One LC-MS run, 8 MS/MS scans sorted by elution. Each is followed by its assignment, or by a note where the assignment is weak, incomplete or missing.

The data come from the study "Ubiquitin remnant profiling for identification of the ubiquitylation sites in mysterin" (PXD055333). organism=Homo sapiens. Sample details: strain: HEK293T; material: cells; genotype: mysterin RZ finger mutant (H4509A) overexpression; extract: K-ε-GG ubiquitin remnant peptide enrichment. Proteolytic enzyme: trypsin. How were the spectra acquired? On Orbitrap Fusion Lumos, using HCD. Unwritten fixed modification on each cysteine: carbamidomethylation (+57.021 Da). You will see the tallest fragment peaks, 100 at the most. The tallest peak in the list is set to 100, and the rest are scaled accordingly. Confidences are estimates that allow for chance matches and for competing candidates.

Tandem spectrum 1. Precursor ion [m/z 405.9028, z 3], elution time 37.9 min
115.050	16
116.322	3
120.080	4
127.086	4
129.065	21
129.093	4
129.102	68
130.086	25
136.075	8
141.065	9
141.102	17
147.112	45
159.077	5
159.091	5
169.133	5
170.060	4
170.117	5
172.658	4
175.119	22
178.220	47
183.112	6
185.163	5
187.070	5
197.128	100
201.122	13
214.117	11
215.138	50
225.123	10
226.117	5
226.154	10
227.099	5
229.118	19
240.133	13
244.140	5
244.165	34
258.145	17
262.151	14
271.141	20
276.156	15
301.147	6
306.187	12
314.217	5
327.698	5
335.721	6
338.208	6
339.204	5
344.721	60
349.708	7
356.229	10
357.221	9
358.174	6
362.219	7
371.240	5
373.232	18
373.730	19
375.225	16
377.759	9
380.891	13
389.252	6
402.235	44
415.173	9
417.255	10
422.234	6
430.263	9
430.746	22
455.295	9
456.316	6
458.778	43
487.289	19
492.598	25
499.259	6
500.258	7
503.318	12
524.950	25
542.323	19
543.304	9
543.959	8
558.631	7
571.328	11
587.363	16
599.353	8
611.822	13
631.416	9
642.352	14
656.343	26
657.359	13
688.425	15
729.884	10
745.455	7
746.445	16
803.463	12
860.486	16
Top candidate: EILDK[GG]KVEK
Match confidence: 80%
Alternatives: EILDKK[GG]VEK [20%]
The peaks do not settle the modification site.
Fragment annotation, taking the likeliest candidate: 129.102: y1-H2O, 130.086: y1-NH3, 147.112: y1, 215.138: a2, 225.123: b2-H2O, 258.145: y2-H2O, 276.156: y2, 338.208: b3-H2O, 373.232: y5++, 375.225: y3, 422.234: y6-NH3++, 430.746: y6++, 487.289: y7++, 503.318: y4, 599.353: int. LDK[GG]K, 745.455: y5, 860.486: y6

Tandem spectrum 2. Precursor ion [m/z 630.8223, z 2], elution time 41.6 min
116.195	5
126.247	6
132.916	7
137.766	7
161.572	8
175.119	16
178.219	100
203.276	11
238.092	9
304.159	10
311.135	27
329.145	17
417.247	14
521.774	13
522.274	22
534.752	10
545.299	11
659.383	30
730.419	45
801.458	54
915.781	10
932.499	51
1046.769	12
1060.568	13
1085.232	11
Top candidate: EAQMAAK[GG]LER
Match confidence: 99%
Alternatives: n/a
Fragment annotation: 175.119: y1, 304.159: y2, 311.135: b3-H2O, 329.145: b3, 417.247: y3, 521.774: y8-H2O++, 522.274: y8-NH3++, 659.383: y4, 730.419: y5, 801.458: y6, 932.499: y7

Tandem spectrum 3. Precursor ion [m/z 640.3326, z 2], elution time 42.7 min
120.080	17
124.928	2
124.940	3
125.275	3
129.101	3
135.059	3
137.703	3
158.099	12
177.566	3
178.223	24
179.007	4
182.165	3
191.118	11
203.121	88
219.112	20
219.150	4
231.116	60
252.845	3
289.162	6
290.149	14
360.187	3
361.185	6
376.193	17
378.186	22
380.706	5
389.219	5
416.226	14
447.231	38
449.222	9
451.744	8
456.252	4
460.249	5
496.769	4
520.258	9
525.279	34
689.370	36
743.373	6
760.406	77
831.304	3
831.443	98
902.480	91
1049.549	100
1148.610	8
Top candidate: MVFAAAK[GG]ASNR
Match confidence: 99%
Alternatives: n/a
Fragment annotation: 120.080: immonium F, 191.118: int. FA-CO, 203.121: a2, 219.112: int. FA, 231.116: b2, 289.162: y2, 290.149: int. FAA, 361.185: int. FAAA, 376.193: y3, 378.186: b3, 380.706: y6++, 389.219: int. VFAA, 416.226: y7++, 447.231: y4, 449.222: b4, 451.744: y8++, 520.258: b5, 525.279: y9++, 689.370: y5, 743.373: y6-NH3, 760.406: y6, 831.443: y7, 902.480: y8, 1049.549: y9, 1148.610: y10

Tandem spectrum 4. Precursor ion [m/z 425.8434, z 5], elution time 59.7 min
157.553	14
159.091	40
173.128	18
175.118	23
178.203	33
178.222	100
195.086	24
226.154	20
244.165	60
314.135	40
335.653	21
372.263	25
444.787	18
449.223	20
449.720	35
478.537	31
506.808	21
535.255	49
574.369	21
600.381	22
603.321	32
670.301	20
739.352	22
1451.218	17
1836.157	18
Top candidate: RDFNHINVELSLLGK[GG]KK
Match confidence: 30%
Alternatives: RDFNHINVELSLLGKK[GG]K [25%]; none of these [45%]
The peaks do not settle the modification site.
Fragment annotation, taking the likeliest candidate: 335.653: b5++, 449.223: b7++, 574.369: y4, 670.301: b5

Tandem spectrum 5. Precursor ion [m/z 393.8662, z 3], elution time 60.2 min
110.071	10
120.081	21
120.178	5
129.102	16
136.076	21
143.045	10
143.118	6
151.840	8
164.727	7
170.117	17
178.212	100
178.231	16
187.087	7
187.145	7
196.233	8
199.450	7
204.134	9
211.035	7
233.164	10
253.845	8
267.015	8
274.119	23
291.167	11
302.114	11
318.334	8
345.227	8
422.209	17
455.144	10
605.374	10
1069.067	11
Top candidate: DWLTK[GG]MSGK
Match confidence: 99%
Alternatives: n/a
Fragment annotation: 129.102: y1-H2O, 204.134: y2, 274.119: a2, 291.167: y3, 302.114: b2, 422.209: y4

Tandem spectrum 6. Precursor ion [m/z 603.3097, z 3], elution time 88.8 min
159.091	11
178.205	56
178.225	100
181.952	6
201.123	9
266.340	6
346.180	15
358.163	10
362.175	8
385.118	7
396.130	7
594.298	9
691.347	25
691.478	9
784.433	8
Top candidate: K[GG]LDLEAWFPGSGAFR
Match confidence: 60%
Alternatives: none of these [40%]
Fragment annotation: 159.091: immonium W, 346.180: y7++, 358.163: int. DLE, 594.298: y6, 691.347: y7, 784.433: b6

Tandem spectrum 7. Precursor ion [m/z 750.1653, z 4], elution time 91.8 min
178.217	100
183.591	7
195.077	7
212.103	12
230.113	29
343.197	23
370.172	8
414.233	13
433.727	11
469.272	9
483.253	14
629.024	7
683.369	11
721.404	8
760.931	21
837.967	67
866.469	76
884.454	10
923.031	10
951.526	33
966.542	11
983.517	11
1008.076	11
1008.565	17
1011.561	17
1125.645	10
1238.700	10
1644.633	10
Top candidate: TQIAPGSQTVLGIGPGPADLIDK[GG]VTGHLK
Match confidence: 90%
Alternatives: n/a
Fragment annotation: 212.103: b2-H2O, 230.113: b2, 343.197: b3, 370.172: int. PGSQ, 414.233: b4, 760.931: y13++, 837.967: y15++, 866.469: y16++, 884.454: b9, 923.031: y17++, 951.526: y18++, 983.517: b10, 1008.076: y19++, 1011.561: y8

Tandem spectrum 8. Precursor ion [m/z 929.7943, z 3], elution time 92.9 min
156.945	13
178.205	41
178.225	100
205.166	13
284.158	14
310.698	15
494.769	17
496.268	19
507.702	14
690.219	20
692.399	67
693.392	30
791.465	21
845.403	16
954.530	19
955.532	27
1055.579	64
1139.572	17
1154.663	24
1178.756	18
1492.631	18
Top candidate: NEDEDSPNK[GG]LYTLVTYVPVTTFK
Match confidence: 90%
Alternatives: n/a
Fragment annotation: 690.219: b6, 692.399: y6, 791.465: y7, 954.530: y8, 1055.579: y9